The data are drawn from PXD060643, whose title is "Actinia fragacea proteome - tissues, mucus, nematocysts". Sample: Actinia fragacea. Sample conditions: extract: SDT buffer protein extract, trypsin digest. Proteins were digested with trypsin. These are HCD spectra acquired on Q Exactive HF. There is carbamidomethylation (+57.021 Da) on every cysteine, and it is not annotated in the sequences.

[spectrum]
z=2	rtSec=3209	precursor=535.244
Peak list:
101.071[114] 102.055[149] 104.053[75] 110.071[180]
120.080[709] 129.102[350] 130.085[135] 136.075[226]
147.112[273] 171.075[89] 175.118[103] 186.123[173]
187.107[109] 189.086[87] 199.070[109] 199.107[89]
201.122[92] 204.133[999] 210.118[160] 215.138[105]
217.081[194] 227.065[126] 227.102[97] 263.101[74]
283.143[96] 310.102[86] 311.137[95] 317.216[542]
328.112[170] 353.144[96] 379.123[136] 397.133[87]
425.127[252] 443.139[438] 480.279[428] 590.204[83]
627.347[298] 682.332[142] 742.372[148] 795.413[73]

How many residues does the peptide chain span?
Its length is 9 residues.

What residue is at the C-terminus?
K (lysine).

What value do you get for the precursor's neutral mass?
1068.473 Da, the result of (m/z minus 1.00728) times 2.

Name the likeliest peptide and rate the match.
(pyro)-QDTDFYLGK - 99%

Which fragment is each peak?
101.071 immonium Q
120.080 immonium F
129.102 y1-H2O
130.085 y1-NH3
136.075 immonium Y
147.112 y1
186.123 y2-H2O
187.107 y2-NH3
189.086 int. DT-CO
199.070 a2
204.133 y2
217.081 int. DT
227.065 b2
263.101 int. DF
283.143 int. FY-CO
310.102 b3-H2O
311.137 int. FY
317.216 y3
328.112 b3
425.127 b4-H2O
443.139 b4
480.279 y4
590.204 b5
627.347 y5
742.372 y6